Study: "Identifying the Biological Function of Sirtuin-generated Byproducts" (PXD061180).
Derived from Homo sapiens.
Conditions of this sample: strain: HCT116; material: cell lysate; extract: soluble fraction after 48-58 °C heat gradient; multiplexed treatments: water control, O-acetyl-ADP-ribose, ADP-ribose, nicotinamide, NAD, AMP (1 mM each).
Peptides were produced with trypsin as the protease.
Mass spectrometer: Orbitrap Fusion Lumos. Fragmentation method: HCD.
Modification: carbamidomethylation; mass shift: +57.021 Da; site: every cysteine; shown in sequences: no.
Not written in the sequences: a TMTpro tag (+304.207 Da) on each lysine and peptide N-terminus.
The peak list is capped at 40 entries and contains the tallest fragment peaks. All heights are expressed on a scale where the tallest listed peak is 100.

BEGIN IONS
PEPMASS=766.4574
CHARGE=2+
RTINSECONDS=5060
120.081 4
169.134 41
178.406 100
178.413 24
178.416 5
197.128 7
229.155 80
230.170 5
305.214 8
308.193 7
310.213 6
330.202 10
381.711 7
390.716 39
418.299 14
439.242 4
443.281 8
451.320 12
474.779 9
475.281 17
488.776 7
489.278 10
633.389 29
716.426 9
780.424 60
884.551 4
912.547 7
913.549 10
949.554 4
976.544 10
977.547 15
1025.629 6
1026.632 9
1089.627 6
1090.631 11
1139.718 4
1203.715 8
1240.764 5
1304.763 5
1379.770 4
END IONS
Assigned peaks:
y2: 229.155
cleaved tag: 305.214
internal PVI: 310.213
y3: 330.202
b1: 418.299
y4: 443.281
b3: 633.389
b4-CH4SO: 716.426
b4: 780.424
b6-CH4SO: 912.547
b6: 976.544
b7-CH4SO: 1025.629
b7: 1089.627
Sequence: ISQM(+15.99)PVILTPL [99%]
Mods: oxidation on M4
Elemental formula: C64[13C]7H123N13[15N]2O19S
Precursor mass error: -0.9 ppm
Matched intensity: 40%
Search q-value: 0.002
Measured neutral mass: 1530.900 Da
Cleavage: one end was not made by the enzyme
Order taken from the database: S2-Q3, P5-V6, P10-L11